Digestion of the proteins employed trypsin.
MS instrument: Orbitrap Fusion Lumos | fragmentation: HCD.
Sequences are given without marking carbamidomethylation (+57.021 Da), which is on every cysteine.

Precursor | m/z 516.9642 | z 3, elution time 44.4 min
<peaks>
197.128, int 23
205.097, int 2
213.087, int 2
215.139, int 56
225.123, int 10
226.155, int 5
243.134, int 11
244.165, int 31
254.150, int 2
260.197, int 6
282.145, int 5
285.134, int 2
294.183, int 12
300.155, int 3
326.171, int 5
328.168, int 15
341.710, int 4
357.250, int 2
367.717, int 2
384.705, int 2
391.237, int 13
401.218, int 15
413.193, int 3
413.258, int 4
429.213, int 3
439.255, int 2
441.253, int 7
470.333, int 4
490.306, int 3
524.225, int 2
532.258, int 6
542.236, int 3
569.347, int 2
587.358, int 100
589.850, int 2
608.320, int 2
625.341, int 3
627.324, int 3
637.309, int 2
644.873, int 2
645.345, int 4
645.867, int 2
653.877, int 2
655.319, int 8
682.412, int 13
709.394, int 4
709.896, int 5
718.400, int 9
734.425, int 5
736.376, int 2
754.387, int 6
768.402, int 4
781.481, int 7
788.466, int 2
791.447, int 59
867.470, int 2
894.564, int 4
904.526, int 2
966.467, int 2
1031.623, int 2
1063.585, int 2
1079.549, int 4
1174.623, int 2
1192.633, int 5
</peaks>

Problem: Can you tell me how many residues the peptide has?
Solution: The peptide has 13 residues.

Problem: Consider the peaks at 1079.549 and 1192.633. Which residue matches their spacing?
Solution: Observed 113.084, residue mass 113.084, matched to leucine or isoleucine (L/I).

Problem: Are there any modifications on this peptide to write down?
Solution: None.

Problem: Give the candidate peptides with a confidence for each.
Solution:
- IEQFHIVPDLLPK	0.99

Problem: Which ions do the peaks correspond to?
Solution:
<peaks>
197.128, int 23 [internal-VP]
205.097, int 2 [?]
213.087, int 2 [internal-PD]
215.139, int 56 [a2]
225.123, int 10 [b2-H2O]
226.155, int 5 [y2-H2O]
243.134, int 11 [b2]
244.165, int 31 [y2]
254.150, int 2 [?]
260.197, int 6 [?]
282.145, int 5 [?]
285.134, int 2 [internal-FH]
294.183, int 12 [?]
300.155, int 3 [?]
326.171, int 5 [internal-PDL]
328.168, int 15 [?]
341.710, int 4 [y6++]
357.250, int 2 [y3]
367.717, int 2 [?]
384.705, int 2 [b6++]
391.237, int 13 [?]
401.218, int 15 [?]
413.193, int 3 [internal-QFH]
413.258, int 4 [?]
429.213, int 3 [?]
439.255, int 2 [internal-PDLL]
441.253, int 7 [?]
470.333, int 4 [y4]
490.306, int 3 [?]
524.225, int 2 [?]
532.258, int 6 [?]
542.236, int 3 [internal-EQFH]
569.347, int 2 [?]
587.358, int 100 [?]
589.850, int 2 [y10++]
608.320, int 2 [?]
625.341, int 3 [?]
627.324, int 3 [a5]
637.309, int 2 [b5-H2O]
644.873, int 2 [y11-H2O++]
645.345, int 4 [?]
645.867, int 2 [?]
653.877, int 2 [y11++]
655.319, int 8 [b5]
682.412, int 13 [y6]
709.394, int 4 [y12-H2O++]
709.896, int 5 [y12-H2O++ isotope]
718.400, int 9 [y12++]
734.425, int 5 [?]
736.376, int 2 [?]
754.387, int 6 [?]
768.402, int 4 [b6]
781.481, int 7 [y7]
788.466, int 2 [?]
791.447, int 59 [?]
867.470, int 2 [b7]
894.564, int 4 [y8]
904.526, int 2 [?]
966.467, int 2 [?]
1031.623, int 2 [y9]
1063.585, int 2 [?]
1079.549, int 4 [b9]
1174.623, int 2 [b10-H2O]
1192.633, int 5 [b10]
</peaks>
Probably mixed in: EIGFPVMIK [z=2] - 260.197 y2, 300.155 b3, 391.237 y3, 490.306 y4, 587.358 y5, 734.425 y6, 791.447 y7, 904.526 y8